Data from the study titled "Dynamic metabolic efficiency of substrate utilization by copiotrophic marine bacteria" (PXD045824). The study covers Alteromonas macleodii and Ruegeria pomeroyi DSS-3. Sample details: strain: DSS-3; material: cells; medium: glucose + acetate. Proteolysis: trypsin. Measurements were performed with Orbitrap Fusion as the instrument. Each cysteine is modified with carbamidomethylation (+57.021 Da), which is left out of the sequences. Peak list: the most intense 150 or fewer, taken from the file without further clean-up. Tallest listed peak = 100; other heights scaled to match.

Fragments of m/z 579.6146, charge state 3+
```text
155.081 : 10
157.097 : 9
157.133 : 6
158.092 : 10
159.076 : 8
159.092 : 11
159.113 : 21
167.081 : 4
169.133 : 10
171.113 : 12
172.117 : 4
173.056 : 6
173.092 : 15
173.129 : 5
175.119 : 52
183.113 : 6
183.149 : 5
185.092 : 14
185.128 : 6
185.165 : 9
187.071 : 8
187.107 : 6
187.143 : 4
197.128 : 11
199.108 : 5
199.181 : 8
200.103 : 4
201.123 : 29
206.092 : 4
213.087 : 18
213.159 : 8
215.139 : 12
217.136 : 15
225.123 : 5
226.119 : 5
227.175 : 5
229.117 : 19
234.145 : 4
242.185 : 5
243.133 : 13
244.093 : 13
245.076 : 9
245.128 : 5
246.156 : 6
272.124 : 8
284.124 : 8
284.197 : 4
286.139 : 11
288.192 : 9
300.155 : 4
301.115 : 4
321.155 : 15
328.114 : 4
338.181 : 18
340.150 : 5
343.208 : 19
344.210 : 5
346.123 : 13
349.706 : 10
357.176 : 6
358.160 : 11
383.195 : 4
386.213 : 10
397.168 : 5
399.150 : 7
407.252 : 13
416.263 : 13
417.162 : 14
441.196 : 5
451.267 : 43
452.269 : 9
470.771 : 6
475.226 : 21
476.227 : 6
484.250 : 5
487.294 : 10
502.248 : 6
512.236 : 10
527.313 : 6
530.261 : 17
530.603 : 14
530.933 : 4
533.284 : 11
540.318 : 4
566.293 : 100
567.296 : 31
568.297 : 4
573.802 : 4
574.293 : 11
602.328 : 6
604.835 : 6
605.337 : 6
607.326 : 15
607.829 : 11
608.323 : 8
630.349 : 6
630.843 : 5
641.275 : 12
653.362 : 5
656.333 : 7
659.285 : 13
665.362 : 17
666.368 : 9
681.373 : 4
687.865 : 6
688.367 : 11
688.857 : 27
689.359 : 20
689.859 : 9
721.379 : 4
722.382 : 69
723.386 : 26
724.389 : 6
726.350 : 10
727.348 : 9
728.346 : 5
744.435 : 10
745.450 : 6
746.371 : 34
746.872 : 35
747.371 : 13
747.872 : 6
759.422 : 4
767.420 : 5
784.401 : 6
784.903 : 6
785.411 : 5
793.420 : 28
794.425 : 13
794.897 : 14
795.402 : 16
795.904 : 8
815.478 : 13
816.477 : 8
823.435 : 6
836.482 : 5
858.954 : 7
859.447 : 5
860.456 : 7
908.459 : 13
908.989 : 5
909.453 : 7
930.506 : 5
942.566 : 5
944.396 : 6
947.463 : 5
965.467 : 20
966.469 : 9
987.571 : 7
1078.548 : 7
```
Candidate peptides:
1. ATEDLELGDAGVDIYR [0.99]
Modifications: none
Monoisotopic mass: 1735.8265 Da
Error: -2.6 ppm
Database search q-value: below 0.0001
Taxon: Ruegeria pomeroyi
Precursor neutral mass: 1735.822 Da
Order not fixed by the main ion series: A1-T2, E3-D4, L5-E6, G8-D9
What each peak is: b2-H2O = 155.08 | y1-NH3 = 158.09 | b2 = 173.09 | y1 = 175.12 | int GDA = 244.09 | int GVD = 272.12 | b3-H2O = 284.12 | int LGD = 286.14 | int ELG = 300.16 | int GDAG = 301.12 | y2-NH3 = 321.16 | int TED-H2O = 328.11 | y2 = 338.18 | int EDL-H2O = 340.15 | int TED = 346.12 | int LGDA = 357.18 | int EDL = 358.16 | b4-H2O = 399.15 | b4 = 417.16 | y3 = 451.27 | y3 13C = 452.27 | b5-H2O = 512.24 | y4 = 566.29 | y4 13C = 567.30 | y4 13C2 = 568.30 | b6-H2O = 641.28 | b6 = 659.29 | y5 = 665.36 | y5 13C = 666.37 | y6 = 722.38 | y6 13C = 723.39 | y6 13C2 = 724.39 | y7 = 793.42 | y7 13C = 794.43 | y9-H2O = 947.46 | y9 = 965.47 | y9 13C = 966.47 | y10 = 1078.55